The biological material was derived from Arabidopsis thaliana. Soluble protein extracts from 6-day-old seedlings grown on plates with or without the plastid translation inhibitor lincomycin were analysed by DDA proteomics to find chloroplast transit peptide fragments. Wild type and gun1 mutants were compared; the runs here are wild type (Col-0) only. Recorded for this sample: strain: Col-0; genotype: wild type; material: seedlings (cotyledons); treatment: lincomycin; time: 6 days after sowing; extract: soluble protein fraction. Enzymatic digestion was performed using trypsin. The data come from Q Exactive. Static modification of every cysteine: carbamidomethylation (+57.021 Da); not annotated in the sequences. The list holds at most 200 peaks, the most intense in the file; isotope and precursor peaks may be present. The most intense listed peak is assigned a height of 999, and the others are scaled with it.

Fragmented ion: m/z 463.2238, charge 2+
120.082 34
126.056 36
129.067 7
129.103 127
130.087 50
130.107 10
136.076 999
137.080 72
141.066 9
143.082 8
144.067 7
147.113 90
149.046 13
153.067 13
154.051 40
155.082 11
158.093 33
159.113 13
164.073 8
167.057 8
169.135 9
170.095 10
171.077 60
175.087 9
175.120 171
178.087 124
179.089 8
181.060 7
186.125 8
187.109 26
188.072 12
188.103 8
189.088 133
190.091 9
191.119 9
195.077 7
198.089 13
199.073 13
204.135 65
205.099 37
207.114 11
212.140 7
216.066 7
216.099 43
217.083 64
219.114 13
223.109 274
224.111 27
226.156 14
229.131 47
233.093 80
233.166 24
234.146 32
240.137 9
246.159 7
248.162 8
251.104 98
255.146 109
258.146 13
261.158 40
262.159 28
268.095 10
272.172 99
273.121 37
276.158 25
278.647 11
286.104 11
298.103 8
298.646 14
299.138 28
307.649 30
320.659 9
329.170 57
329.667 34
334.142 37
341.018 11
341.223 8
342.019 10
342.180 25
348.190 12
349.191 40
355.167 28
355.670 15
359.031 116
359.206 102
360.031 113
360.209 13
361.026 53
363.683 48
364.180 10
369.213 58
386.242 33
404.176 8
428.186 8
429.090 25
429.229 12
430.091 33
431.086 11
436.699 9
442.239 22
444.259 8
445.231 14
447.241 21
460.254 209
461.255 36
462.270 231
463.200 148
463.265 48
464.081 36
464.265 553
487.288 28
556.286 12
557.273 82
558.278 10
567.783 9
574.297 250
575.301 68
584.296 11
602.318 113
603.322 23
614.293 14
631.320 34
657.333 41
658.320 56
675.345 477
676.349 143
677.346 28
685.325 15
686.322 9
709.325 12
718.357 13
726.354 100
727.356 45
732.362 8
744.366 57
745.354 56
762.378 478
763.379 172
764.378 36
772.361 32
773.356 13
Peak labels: 136.08 Y immonium, 137.08 Y immonium 13C, 158.09 y1-NH3, 171.08 internal-ST-H2O, 175.12 y1, 188.10 internal-TN-CO, 189.09 internal-ST, 190.09 internal-ST 13C, 198.09 internal-TN-H2O, 216.10 internal-TN, 223.11 a2, 224.11 a2 13C, 233.09 b2-H2O, 251.10 b2, 255.15 y2-NH3, 272.17 y2, 278.65 y5-H2O++, 329.17 y6-H2O++, 329.67 y6-NH3++, 334.14 b3-H2O, 342.18 y3-NH3, 359.21 y3, 360.21 y3 13C, 442.24 y4-H2O, 460.25 y4, 461.26 y4 13C, 556.29 y5-H2O, 557.27 y5-NH3, 558.28 y5-NH3 13C, 574.30 y5, 575.30 y5 13C, 657.33 y6-H2O, 658.32 y6-NH3, 675.35 y6, 676.35 y6 13C, 677.35 y6 13C2, 744.37 y7-H2O, 745.35 y7-NH3, 762.38 y7, 763.38 y7 13C, 764.38 y7 13C2
Matches:
* YSTNTSPR (99%)
Modified residues: none
Monoisotopic mass: 924.4301 Da
Precursor mass error: +3.2 ppm
Share of listed intensity explained: 57%
Bond coverage: 7 of 7
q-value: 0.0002
Neutral mass: 924.433 Da
Residues the ladder does not order: none